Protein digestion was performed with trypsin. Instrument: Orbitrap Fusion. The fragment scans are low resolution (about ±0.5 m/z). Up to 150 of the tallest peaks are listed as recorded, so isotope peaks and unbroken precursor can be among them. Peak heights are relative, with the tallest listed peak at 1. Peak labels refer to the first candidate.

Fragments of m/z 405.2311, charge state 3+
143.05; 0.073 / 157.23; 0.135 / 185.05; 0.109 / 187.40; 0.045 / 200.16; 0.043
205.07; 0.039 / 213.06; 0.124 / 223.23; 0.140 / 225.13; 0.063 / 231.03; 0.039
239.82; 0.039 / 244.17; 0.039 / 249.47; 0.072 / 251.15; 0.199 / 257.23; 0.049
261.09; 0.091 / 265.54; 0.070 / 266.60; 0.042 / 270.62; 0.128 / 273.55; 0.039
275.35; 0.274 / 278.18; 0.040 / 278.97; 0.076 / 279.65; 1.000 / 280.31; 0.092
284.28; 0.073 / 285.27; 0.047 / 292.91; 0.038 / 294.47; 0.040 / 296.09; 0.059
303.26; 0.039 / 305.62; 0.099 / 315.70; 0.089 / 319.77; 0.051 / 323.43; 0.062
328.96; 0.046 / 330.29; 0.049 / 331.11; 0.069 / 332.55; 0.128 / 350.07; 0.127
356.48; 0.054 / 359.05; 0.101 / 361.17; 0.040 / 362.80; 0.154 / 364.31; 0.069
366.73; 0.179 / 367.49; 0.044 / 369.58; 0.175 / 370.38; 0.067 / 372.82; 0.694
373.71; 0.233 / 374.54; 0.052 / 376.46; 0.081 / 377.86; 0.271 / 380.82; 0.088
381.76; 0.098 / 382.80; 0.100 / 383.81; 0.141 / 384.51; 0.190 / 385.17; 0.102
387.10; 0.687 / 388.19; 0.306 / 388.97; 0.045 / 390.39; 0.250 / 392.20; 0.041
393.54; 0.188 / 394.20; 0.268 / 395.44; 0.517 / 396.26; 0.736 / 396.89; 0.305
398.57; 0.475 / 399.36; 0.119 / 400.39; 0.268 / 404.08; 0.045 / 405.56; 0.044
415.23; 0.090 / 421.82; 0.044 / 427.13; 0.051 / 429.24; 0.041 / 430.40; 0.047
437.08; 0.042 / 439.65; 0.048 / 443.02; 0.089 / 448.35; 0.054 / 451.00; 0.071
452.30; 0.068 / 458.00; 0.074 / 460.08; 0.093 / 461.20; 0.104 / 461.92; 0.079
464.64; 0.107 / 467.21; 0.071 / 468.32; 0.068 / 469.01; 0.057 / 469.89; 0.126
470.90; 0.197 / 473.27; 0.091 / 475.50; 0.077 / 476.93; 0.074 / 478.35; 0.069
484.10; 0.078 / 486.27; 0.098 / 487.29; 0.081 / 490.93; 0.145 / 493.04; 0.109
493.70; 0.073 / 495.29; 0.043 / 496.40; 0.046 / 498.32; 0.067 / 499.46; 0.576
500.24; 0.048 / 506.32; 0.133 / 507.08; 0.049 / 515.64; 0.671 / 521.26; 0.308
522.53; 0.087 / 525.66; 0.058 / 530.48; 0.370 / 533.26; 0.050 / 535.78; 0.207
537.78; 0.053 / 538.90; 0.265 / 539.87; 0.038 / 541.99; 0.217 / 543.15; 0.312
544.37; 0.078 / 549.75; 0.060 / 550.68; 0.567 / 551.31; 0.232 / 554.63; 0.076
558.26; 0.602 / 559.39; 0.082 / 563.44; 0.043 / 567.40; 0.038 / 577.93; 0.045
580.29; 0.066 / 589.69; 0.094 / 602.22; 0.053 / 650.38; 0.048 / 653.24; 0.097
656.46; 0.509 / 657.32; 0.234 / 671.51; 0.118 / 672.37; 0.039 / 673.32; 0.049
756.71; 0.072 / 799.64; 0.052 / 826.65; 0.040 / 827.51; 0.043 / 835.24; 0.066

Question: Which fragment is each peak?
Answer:
m/z 275.35: y2
m/z 390.39: y3
m/z 558.26: y5
m/z 279.65: y5^2+
m/z 515.64: y9^2+
m/z 550.68: y10^2+
m/z 656.46: b6
m/z 157.23: a2
m/z 461.20: y4 or b9-18^2+
m/z 559.39: y5 iso1
m/z 657.32: b6 iso1

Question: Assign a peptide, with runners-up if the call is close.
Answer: IADKLDPADKK, probability 98%

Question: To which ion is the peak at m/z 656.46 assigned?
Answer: What appears at m/z 656.46 is b6, namely the first 6 residues (IADKLD), charge 1+.